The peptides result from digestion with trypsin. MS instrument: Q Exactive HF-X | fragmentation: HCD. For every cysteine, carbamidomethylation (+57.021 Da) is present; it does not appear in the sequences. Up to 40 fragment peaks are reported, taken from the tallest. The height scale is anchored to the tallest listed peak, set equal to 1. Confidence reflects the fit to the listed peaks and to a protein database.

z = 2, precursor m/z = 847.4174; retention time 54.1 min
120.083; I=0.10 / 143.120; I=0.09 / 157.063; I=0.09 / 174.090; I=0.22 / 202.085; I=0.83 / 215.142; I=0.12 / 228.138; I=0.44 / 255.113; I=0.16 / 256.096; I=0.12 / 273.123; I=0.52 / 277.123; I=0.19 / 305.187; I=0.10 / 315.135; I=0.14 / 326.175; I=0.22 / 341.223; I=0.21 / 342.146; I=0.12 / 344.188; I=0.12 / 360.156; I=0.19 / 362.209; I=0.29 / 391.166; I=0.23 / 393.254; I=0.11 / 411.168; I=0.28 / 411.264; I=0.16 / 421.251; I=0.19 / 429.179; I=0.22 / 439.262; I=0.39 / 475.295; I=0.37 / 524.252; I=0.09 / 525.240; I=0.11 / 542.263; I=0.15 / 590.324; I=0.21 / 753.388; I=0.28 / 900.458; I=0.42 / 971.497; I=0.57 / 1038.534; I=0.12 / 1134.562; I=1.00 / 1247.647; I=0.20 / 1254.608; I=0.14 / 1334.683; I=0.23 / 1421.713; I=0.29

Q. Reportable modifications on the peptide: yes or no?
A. No, none.

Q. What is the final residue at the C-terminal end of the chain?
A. Lysine, symbol K.

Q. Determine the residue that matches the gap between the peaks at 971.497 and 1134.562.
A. Gap: 163.065 | Match: tyrosine (Y) | Residue mass: 163.063

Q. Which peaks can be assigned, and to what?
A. 1134.562 [y10+], 202.085 [b2+], 971.497 [y9+], 273.123 [b3+], 900.458 [y8+], 475.295 [y5+], 1421.713 [y13+], 362.209 [y4+], 753.388 [y7+], 1334.683 [y12+], 174.090 [a2+], 429.179 [b5-H2O+], 590.324 [y6+], 1247.647 [y11+], 360.156 [b4+], 255.113 [b3-H2O+], 542.263 [b6-H2O+], 256.096 [b3-NH3+], 342.146 [b4-H2O+], 305.187 [y3+], 120.083 [Imm-F]

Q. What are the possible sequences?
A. NSASSIYAFYDLGSAK
Certainty: near certain
Alternative assignments: nothing close